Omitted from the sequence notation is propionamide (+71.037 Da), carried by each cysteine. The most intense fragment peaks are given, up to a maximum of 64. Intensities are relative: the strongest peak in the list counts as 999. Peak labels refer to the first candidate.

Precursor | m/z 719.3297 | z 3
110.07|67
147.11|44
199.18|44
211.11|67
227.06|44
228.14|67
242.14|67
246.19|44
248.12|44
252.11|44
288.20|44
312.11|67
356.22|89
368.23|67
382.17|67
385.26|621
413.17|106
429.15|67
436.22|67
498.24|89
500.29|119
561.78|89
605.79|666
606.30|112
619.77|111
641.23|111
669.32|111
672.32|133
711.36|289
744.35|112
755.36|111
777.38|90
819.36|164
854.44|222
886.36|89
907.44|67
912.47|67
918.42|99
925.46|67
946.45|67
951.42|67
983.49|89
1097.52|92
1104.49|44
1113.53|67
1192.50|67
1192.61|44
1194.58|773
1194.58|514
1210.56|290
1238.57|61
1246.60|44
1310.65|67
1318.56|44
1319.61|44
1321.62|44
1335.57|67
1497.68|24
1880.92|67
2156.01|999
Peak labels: 288.20 = y2+ +LR; 385.26 = y3+ +P; 500.29 = y4+ +D; 672.32 = y6+ +GD; 819.36 = y7+ +M[+15.9949]; 918.42 = y8+ +V; 1880.92 = y16+; 413.17 = b3+ +TCH; 744.35 = b6+ +FLA; 1238.57 = b10+; 619.77 = b10++; 669.32 = b11++ +V; 886.36 = b15++; 368.23 = y3-NH3+; 755.36 = y7-CH4SO+; 854.44 = y8-CH4SO+; 1319.61 = b11-H2O+; 1210.56 = a10+; 110.07 = imm. H
Hits:
* TCHFLAHNGWVM[+15.9949]GDDPLR | 99%
Modified residues: oxidation on M12 | Calculated monoisotopic mass: 2154.9728 Da | Precursor mass error: -2.5 ppm | Matched intensity: 32% | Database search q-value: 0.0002 | Protein match: Glycogen debranching enzyme (agla, A0A8C4DB78) | Protein positions: 460-477 | Stretches of unproven order: T1-C2, F4-A6, H7-W10, G13-D14, L17-R18

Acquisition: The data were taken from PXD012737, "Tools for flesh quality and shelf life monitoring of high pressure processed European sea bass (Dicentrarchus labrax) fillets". The material is from Dicentrarchus labrax. Sample conditions: run type: pooled QC. Protein digestion was performed with trypsin. The measurements were made on TripleTOF 5600.